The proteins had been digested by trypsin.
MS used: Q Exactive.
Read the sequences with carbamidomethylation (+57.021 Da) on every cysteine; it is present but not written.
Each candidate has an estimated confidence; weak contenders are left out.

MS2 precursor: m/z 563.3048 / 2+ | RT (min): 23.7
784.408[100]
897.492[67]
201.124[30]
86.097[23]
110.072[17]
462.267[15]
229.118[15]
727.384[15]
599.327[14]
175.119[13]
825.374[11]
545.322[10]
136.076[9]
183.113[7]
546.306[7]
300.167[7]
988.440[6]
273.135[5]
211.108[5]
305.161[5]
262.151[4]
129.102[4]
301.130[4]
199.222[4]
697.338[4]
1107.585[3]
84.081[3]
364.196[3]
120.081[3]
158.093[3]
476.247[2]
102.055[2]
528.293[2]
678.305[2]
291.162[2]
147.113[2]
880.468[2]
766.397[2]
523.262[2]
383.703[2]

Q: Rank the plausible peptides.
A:
1. EVIGGAHSISR, 0.99

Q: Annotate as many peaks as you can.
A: 86.097 = imm L/I, 102.055 = a1, 110.072 = imm H, 158.093 = y1-NH3, 175.119 = y1, 201.124 = a2, 211.108 = b2-H2O, 229.118 = b2, 262.151 = y2, 291.162 = y5-H2O 2+, 300.167 = y5 2+, 364.196 = y7 2+, 383.703 = y8-H2O 2+, 462.267 = y4, 476.247 = b10 2+, 599.327 = y5, 727.384 = y7, 766.397 = y8-H2O, 784.408 = y8, 880.468 = y9-NH3, 897.492 = y9

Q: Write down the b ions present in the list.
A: b2 and b10.

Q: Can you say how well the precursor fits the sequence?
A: Calculated m/z: 563.3042; error: +1.1 ppm.